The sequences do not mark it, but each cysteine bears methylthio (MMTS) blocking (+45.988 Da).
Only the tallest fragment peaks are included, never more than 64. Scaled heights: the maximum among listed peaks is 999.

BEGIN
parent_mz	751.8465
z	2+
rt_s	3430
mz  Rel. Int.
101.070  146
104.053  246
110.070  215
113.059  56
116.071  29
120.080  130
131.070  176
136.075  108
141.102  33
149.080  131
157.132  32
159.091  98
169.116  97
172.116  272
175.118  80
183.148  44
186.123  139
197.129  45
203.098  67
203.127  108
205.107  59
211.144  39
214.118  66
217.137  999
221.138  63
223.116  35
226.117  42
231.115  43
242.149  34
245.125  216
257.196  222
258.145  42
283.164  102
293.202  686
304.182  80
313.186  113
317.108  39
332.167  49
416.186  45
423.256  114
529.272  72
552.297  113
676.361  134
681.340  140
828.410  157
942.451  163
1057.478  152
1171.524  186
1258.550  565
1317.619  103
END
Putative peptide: MLSNDNFEEYLK (0.99)
PTMs: none
Theoretical neutral mass: 1501.6759 Da
Precursor mass error: +1.7 ppm
Share of listed intensity explained: 44%
Bond coverage: 8 of 11
Order not fixed by the main ion series: M1-L2, Y10-K12
Fragment ions: 104.053 [imm(M)], 120.080 [imm(F)], 136.075 [imm(Y)], 217.137 [a2], 317.108 [internal-SND], 423.256 [y3], 552.297 [y4], 681.340 [y5], 828.410 [y6], 942.451 [y7], 1057.478 [y8], 1171.524 [y9], 1258.550 [y10]

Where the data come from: This sample is of Acipenser baerii origin. Digestion: trypsin. Instrument = Orbitrap Exploris 480.